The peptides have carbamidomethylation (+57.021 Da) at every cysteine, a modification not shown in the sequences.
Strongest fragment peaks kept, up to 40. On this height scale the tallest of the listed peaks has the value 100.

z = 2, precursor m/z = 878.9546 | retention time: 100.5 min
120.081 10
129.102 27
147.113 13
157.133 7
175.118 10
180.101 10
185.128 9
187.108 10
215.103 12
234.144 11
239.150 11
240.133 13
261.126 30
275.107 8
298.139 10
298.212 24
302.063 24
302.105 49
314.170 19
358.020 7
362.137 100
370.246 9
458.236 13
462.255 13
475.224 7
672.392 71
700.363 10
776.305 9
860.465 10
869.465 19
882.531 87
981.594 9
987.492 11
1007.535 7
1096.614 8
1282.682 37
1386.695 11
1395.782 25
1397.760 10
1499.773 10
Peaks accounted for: y1 +K at 147.113, y2 +S at 234.144, y4 +DI at 462.255, y6 +PL at 672.392, y8 +PL at 882.531, y9 +V at 981.594, y10 +D at 1096.614, y12 +GE at 1282.682, y13 +L at 1395.782, b2 +DV at 215.103, b3 +M(ox) at 362.137, b4 +L at 475.224, b7 +GED at 776.305, y1-H2O at 129.102, b3-CH4SO at 298.139, a2 at 187.108, internal-M(ox)L at 261.126
Hits: {"DVM(ox)LGEDVPLPLDISK": "99%"}
Monoisotopic mass: 1755.8965 Da | Precursor mass error: -1.0 ppm | Backbone bonds with an ion: 10 of 15 | Neutral mass: 1755.895 Da

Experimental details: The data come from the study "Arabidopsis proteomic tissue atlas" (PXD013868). Origin (species): Arabidopsis thaliana. Conditions of this sample: strain: Columbia-0; genotype: wild type. Digestion of the proteins employed trypsin. Setup: Q Exactive HF, HCD.